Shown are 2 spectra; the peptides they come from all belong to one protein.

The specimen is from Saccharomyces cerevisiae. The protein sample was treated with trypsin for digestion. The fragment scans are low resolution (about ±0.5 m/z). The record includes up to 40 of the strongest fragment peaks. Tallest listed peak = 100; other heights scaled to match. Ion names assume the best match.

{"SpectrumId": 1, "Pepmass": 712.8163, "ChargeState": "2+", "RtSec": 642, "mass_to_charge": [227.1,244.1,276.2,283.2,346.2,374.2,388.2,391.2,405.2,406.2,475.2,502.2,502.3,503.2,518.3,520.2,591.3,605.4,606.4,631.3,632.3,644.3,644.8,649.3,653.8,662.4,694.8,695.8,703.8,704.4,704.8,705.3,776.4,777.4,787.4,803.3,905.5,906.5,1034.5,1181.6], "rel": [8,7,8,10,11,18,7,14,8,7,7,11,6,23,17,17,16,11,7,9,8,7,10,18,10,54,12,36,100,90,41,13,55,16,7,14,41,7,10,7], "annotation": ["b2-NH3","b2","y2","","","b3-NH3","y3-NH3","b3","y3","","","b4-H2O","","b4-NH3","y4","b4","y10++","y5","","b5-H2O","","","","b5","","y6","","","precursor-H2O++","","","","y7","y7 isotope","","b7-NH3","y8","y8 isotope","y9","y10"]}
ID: QDFEENGSLERT (99%)

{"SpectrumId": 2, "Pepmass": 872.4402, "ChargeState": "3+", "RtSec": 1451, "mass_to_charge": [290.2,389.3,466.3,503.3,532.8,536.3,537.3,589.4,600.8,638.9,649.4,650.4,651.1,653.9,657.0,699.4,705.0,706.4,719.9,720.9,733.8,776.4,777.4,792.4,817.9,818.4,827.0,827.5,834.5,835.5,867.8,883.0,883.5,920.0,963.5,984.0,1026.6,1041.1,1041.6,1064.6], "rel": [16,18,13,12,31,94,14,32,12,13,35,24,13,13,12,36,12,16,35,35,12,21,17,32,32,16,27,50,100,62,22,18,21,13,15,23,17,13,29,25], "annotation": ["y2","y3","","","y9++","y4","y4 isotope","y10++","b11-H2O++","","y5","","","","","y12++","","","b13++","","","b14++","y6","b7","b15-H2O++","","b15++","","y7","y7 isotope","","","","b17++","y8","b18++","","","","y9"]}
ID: DDITHPIPDLTGYITEGQIFVDR (99%)

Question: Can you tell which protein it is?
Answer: V-type proton ATPase subunit B (VMA2, P16140).

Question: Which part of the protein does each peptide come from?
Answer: QDFEENGSLERT (227-238), DDITHPIPDLTGYITEGQIFVDR (340-362).

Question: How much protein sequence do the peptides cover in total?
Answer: They account for 35 of the protein's 517 residues (7%).